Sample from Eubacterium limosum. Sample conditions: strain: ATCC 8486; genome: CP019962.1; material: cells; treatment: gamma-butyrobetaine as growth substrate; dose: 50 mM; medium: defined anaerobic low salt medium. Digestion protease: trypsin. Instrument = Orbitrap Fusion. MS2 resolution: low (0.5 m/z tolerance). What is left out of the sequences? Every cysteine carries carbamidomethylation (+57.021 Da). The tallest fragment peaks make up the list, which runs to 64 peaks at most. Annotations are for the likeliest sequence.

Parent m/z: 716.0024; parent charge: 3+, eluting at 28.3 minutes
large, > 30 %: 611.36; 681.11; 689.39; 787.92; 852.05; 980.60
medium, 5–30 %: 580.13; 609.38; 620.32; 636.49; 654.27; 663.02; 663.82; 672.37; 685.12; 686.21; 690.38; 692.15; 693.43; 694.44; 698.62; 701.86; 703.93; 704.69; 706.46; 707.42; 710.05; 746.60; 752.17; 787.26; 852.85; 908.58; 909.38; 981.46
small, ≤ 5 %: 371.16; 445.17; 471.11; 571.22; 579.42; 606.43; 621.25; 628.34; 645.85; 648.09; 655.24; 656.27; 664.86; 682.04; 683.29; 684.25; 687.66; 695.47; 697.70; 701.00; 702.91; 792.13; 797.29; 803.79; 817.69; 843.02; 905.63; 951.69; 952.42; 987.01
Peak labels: y5 at 579.42, y12^2 at 636.49, y14^2 at 752.17, y16^2 at 852.05, y17^2 at 908.58, y19^2 at 980.60, y19^3 at 654.27, y13-H2O^2 at 663.02, y11^2 or b12^2 at 580.13, y15^2 or b8-NH3 at 787.26, parent-H2O^3 at 710.05
Candidate peptides:
1. GEGSLEACALNGHEAAFGVEK - firm
Molecular formula: C90H140N26O33S; Matched intensity: 26%; Backbone bonds with an ion: 6 of 20; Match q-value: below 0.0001; From protein: Isoleucine--tRNA ligase (ileS, A0AAC9W1N0); Organism: Eubacterium limosum